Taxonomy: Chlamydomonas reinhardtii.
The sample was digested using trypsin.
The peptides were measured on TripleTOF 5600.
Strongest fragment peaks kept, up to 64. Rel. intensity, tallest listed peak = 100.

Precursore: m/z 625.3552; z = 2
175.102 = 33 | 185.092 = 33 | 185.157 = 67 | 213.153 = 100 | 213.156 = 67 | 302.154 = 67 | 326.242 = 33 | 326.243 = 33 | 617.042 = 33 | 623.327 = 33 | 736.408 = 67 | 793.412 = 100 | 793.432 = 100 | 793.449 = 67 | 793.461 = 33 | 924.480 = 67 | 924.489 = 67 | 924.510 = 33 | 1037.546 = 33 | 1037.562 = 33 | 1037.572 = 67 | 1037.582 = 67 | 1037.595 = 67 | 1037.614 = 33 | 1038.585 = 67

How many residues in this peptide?
A total of 11 residues.

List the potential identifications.
VILMGLVEGYR (secure)

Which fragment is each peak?
* 793.412 = y_7+
* 213.156 = b_2+
* 302.154 = internal LMG
* 736.408 = y_6+
* 326.243 = b_3+
* 623.327 = y_5+
* 1037.546 = y_9+

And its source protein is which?
Chlorophyll a-b binding protein, chloroplastic (Lhcbm7, Q8S3T8), residues 158 to 168; the same sequence is also encoded elsewhere (other genes: 2).

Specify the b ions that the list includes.
b2 and b3.